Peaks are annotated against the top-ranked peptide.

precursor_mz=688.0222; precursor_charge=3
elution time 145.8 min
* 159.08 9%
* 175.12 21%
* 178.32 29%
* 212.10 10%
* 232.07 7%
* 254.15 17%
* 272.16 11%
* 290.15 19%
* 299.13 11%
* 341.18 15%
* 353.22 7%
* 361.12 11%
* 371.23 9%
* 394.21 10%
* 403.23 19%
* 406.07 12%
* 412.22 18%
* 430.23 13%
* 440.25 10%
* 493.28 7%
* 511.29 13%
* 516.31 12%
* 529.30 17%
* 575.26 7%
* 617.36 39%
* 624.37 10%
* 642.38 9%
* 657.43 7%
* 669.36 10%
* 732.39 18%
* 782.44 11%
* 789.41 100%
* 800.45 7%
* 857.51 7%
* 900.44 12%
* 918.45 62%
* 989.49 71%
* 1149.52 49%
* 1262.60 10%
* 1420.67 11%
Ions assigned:
y1	175.12
y2	290.15
y3	403.23
y4	516.31
y5	617.36
y6	732.39
y7	789.41
y8	918.45
y9	989.49
y10	1149.52
y10++	575.26
y11	1262.60
y13	1420.67
b2	159.08
b5	430.23
b6	529.30
b7	642.38
b9	800.45
y8-H2O	900.44
b3-H2O	212.10
b4-H2O	299.13
b5-H2O	412.22
b6-H2O	511.29
b7-H2O	624.37
b9-H2O	782.44
C[+57.0215]A internal	232.07
ASL-H2O internal	254.15
ASL internal	272.16
C[+57.0215]AE internal	361.12
ASLV internal	371.23
Hits:
1) ASASLVISALC[+57.0215]AEGDTLIDR 0.99
PTMs: carbamidomethylation on C11
Chemical formula: C86H148N24O32S
Monoisotopic mass: 2061.0412 Da
Backbone bonds with an ion: 15 of 19
Measured neutral mass: 2061.045 Da

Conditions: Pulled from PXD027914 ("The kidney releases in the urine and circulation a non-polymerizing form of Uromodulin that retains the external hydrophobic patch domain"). Sample details: organism: Homo sapiens; method: Orbitrap Fusion Lumos, trypsin digest, EThcD. enzyme=trypsin. Fragmentation | HCD.